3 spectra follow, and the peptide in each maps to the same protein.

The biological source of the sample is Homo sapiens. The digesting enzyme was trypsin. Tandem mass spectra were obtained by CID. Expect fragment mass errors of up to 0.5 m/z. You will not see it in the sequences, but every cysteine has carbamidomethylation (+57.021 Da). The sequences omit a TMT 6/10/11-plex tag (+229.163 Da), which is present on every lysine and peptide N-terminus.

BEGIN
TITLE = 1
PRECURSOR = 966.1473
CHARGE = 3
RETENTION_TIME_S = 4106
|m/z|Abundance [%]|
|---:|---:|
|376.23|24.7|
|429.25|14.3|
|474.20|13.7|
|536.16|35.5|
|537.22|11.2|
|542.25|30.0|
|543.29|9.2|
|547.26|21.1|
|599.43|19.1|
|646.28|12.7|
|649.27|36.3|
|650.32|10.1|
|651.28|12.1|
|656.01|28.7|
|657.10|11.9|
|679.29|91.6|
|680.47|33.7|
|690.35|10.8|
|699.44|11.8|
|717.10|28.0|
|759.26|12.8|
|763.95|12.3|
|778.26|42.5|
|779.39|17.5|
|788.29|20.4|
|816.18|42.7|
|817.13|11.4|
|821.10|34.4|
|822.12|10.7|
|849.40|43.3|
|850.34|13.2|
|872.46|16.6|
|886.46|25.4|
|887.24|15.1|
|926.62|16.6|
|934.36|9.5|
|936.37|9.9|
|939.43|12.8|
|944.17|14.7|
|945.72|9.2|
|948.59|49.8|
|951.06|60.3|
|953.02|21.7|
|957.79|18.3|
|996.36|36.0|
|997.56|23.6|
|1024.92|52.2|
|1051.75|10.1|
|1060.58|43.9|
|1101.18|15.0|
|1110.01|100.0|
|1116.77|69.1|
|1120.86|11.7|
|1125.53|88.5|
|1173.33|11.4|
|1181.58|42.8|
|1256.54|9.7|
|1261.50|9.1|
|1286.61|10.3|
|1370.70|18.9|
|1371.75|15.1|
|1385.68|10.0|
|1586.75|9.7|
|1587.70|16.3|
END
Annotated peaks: y1 = 376.23 | b2 = 429.25 | y2 = 536.16 | y2 isotope = 537.22 | b3 = 542.25 | b3 isotope = 543.29 | b9^2+ = 599.43 | y3 = 649.27 | y3 isotope = 650.32 | a4 = 651.28 | b10^2+ = 656.01 | b4 = 679.29 | b4 isotope = 680.47 | b11-18^2+ = 690.35 | b11^2+ = 699.44 | b5-17 = 759.26 | b12^2+ = 763.95 | y4 = 778.26 | y4 isotope = 779.39 | b13^2+ = 821.10 | y5 = 849.40 | b14^2+ = 886.46 | b15^2+ = 951.06 | y6 = 996.36 | b16^2+ = 1024.92 | y17^2+ = 1110.01 | y7 = 1125.53 | y8 = 1256.54 | y9 = 1370.70 | y9 isotope = 1371.75 | y11 = 1586.75
Match: QAIHPGCGFLSENMEFAELCK (confidence 99%)

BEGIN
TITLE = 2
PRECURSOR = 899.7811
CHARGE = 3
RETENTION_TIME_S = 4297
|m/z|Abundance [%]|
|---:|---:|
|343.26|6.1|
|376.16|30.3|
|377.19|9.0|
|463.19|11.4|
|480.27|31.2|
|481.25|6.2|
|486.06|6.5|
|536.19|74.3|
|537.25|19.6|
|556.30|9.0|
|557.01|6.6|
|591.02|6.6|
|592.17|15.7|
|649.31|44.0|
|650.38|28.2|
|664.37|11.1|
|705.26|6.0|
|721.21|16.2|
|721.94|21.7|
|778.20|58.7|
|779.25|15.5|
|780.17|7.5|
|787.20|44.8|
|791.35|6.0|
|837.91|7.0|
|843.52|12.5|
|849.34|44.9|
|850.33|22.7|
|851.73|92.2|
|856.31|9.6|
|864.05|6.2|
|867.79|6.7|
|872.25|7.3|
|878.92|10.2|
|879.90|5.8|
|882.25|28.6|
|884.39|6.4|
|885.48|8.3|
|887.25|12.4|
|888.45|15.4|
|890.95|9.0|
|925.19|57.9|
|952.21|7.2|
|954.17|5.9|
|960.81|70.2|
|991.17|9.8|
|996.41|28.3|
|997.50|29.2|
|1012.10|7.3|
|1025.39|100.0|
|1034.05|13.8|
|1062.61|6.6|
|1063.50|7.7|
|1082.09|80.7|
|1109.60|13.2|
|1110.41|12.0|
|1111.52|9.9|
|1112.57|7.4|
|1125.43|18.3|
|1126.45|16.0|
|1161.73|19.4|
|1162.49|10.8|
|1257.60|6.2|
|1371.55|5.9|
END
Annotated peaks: b1 = 343.26 | y1 = 376.16 | y1 isotope = 377.19 | b2 = 480.27 | b2 isotope = 481.25 | y2 = 536.19 | y2 isotope = 537.25 | b8^2+ = 556.30 | y3 = 649.31 | b10^2+ = 664.37 | b11^2+ = 721.21 | y4 = 778.20 | y4 isotope = 779.25 | b12^2+ = 787.20 | y5 = 849.34 | b13^2+ = 851.73 | b14^2+ = 925.19 | b15^2+ = 960.81 | y6 = 996.41 | b16^2+ = 1025.39 | y17^2+ = 1109.60 | y7 = 1125.43 | y7 isotope = 1126.45 | b18^2+ = 1161.73
Match: IHPGCGFLSENMEFAELCK (confidence 99%)

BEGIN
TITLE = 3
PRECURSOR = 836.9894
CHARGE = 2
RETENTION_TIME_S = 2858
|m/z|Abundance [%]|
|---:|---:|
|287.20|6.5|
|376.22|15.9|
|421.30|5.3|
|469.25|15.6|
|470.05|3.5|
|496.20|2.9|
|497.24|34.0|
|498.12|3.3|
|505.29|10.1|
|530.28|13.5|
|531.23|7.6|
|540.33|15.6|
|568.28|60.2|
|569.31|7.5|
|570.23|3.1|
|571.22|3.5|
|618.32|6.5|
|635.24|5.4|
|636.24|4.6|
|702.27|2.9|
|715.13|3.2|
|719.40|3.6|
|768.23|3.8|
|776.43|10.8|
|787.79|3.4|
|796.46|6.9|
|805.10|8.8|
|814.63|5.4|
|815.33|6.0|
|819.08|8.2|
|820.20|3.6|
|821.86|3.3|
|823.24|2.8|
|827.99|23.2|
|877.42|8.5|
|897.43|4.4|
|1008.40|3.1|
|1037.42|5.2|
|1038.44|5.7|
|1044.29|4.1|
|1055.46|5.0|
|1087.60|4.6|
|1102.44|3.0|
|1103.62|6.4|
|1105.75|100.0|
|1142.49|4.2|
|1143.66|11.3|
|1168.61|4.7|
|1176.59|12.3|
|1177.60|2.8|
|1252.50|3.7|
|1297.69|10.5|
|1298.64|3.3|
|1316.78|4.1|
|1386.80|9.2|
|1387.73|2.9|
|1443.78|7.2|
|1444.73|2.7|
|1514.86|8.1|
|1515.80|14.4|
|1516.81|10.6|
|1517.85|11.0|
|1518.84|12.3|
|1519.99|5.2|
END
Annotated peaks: b1 = 287.20 | y1 = 376.22 | a3 = 469.25 | b3 = 497.24 | b3 isotope = 498.12 | y2 = 505.29 | a4 = 540.33 | b4 = 568.28 | b4 isotope = 569.31 | y3 = 618.32 | y4 = 719.40 | y5 = 776.43 | b6 = 796.46 | p-18^2+ = 827.99 | y6 = 877.42 | b7 = 897.43 | b9 = 1055.46 | y8-18 = 1087.60 | y8 = 1105.75 | b10 = 1168.61 | y9 = 1176.59 | y9 isotope = 1177.60 | b11 = 1297.69 | b11 isotope = 1298.64 | y11 = 1386.80 | y11 isotope = 1387.73
Match: GPLAPMTGTIEK (confidence 99%)

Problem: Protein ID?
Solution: Methylcrotonoyl-CoA carboxylase subunit alpha, mitochondrial (MCCC1, Q96RQ3).

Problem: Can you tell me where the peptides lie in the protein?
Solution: QAIHPGCGFLSENMEFAELCK (123-143), IHPGCGFLSENMEFAELCK (125-143), GPLAPMTGTIEK (648-659).

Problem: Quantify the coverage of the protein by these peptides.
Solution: Sequence coverage is 5% (33 of 725 residues).